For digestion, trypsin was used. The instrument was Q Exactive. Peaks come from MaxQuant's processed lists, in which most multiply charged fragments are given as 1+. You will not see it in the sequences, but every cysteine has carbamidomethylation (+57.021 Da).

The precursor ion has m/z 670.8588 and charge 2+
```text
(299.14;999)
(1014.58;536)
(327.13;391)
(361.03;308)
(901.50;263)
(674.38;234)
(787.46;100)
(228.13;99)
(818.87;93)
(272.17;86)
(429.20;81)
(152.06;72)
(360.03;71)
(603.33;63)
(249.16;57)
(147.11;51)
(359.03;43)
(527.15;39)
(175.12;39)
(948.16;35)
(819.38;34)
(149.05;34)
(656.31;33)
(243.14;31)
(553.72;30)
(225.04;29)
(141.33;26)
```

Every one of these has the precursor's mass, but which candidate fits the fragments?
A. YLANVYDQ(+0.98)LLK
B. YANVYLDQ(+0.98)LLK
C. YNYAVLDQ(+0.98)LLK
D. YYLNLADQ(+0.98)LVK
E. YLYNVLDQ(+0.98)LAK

YYLNLADQ(+0.98)LVK, choice D.

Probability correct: 0.95
Fragment assignments: [(147.11, "y_1"), (228.13, "internal-LN"), (299.14, "a_2"), (327.13, "b_2"), (429.20, "internal-LADQ(+0.98)"), (603.33, "y_5"), (674.38, "y_6"), (787.46, "y_7"), (901.50, "y_8"), (1014.58, "y_9")]